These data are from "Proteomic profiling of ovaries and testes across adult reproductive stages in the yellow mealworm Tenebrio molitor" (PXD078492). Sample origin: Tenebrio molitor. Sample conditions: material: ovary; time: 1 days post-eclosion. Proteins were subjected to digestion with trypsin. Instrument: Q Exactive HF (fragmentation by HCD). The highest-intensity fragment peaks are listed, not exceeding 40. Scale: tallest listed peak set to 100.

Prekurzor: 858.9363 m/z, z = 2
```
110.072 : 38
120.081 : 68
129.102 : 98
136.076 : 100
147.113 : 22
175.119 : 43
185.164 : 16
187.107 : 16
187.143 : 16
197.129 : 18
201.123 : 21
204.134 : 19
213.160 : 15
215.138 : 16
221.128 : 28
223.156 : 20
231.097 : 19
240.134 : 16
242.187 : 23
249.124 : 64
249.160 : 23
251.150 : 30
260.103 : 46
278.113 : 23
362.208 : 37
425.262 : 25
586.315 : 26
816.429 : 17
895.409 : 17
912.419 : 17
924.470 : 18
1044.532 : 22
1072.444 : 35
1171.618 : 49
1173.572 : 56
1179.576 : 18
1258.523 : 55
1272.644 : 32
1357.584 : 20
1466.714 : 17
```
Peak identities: 175.119: y1, 1044.532: y8, 1173.572: y9, 1272.644: y10, 215.138: b2, 197.129: b2-H2O, 187.143: a2
ID: LTTEVEDLQIE[+57.0215]VDR (less likely, 20%); or LTTEVEDLQIEVD[+57.0215]R (less likely, 15%); or other (more likely than not, 65%)
Same sequence; the site is what is uncertain.